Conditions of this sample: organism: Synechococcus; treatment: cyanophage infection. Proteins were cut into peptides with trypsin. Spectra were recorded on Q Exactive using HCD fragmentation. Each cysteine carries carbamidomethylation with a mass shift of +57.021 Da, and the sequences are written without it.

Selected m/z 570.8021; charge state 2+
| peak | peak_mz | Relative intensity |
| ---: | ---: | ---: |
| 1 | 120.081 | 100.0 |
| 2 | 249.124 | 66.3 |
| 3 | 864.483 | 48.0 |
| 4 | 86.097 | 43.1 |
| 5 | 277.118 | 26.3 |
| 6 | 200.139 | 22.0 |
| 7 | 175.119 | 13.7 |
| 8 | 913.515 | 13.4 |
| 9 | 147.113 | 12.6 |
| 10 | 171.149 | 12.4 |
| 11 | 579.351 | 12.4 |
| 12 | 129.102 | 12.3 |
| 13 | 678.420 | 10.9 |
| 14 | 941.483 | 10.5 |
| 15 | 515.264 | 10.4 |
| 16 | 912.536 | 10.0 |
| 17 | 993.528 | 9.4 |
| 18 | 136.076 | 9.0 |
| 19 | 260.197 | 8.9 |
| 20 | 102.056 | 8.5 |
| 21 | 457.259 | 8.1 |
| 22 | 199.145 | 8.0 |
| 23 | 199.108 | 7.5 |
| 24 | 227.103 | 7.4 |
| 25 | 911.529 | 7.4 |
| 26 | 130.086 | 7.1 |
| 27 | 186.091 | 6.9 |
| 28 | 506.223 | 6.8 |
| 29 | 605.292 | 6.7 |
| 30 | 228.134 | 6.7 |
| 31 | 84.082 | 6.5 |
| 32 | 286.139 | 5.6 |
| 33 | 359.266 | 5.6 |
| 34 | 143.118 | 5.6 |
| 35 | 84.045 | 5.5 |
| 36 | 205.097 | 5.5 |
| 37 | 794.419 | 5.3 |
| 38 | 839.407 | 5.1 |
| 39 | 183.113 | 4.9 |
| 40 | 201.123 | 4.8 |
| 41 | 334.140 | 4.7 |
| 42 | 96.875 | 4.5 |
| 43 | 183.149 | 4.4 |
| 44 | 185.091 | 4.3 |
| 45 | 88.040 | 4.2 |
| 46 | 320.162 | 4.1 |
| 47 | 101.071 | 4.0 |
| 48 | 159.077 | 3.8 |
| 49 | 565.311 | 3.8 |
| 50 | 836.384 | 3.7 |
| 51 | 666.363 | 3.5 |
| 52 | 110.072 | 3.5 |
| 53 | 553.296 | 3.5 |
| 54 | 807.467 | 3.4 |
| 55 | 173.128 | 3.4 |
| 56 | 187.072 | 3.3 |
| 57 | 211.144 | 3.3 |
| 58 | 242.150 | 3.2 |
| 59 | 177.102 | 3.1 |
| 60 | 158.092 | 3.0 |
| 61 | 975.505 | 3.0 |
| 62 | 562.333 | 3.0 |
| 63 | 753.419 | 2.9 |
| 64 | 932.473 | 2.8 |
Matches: unassigned
Measured neutral mass: 1139.590 Da